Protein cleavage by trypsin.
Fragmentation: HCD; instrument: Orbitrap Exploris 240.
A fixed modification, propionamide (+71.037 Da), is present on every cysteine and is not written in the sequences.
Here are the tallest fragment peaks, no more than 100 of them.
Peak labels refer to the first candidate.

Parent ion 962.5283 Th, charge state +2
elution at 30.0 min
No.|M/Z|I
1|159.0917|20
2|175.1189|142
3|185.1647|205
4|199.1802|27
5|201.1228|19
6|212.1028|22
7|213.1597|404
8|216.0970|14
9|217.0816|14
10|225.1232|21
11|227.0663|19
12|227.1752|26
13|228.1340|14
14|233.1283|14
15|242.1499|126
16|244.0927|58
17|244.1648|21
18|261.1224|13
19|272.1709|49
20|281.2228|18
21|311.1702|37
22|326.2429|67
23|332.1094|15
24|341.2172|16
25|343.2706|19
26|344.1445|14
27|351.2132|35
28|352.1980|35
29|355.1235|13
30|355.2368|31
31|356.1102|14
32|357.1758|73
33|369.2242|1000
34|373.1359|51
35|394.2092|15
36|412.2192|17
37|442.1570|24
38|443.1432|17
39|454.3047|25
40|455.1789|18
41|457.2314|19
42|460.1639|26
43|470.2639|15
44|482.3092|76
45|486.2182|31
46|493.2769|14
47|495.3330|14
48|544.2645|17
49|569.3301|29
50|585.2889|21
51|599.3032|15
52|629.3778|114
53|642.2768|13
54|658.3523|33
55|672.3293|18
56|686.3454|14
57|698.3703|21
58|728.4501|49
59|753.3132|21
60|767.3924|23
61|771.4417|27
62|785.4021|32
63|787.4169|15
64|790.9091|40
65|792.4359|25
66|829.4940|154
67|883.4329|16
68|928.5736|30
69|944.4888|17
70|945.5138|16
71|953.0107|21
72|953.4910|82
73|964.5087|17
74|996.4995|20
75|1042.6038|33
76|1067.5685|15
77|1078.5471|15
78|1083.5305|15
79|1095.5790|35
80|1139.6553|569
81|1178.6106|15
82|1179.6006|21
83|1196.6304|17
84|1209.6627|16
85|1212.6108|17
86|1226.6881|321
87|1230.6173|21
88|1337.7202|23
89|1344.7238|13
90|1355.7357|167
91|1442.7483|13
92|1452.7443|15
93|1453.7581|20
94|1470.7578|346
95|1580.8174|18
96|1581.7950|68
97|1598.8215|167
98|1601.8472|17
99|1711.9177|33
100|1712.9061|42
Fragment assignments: y3 at 369.2242 | y10 at 1139.6553 | b2 at 213.1597 | y13 at 1470.7578 | y11 at 1226.6881 | a2 at 185.1647 | y14 at 1598.8215 | y12 at 1355.7357 | y7 at 829.4940 | y1 at 175.1189 | internal-IQ at 242.1499 | y5 at 629.3778 | y4 at 482.3092 | internal-IQD at 357.1758 | y14-NH3 at 1581.7950 | b3 at 326.2429 | internal-QD at 244.0927 | internal-QDE at 373.1359 | y6 at 728.4501 | y2 at 272.1709 | y14-H2O++ at 790.9091 | internal-PNV at 311.1702 | b10 at 1095.5790 | y3-H2O at 351.2132 | y3-NH3 at 352.1980 | internal-PNVTVF at 658.3523 | y9 at 1042.6038 | y15 at 1711.9177 | b7 at 785.4021 | internal-LIQ at 355.2368 | internal-IQDE at 486.2182 | y8 at 928.5736 | b5 at 569.3301 | internal-LI-CO at 199.1802 | internal-LI at 227.1752 | internal-QDES at 460.1639 | b4 at 454.3047 | y12-H2O at 1337.7202 | b7-H2O at 767.3924 | internal-PN at 212.1028 | b6 at 698.3703 | b11-NH3 at 1179.6006 | y13-H2O iso1 at 1453.7581 | b9 at 996.4995 | internal-VT at 201.1228 | y14-H2O at 1580.8174 | internal-PNVT at 412.2192 | b11 at 1196.6304 | y11-NH3 at 1209.6627 | a10 at 1067.5685 | y13-H2O at 1452.7443 | b11-H2O at 1178.6106 | b10-NH3 at 1078.5471 | internal-DES at 332.1094 | internal-LIQD at 470.2639 | internal-QD-CO at 216.0970 | internal-ES at 217.0816 | b13 at 1442.7483 | internal-QDE-H2O at 355.1235
Match: VLIQDESPNVTVFIPPR
Match confidence: 99%
Alternative assignments: none
Modified residues: none
Elemental formula: C88H142N22O26
Theoretical neutral mass: 1923.0466 Da
Error: -2.3 ppm
Matched intensity: 86%
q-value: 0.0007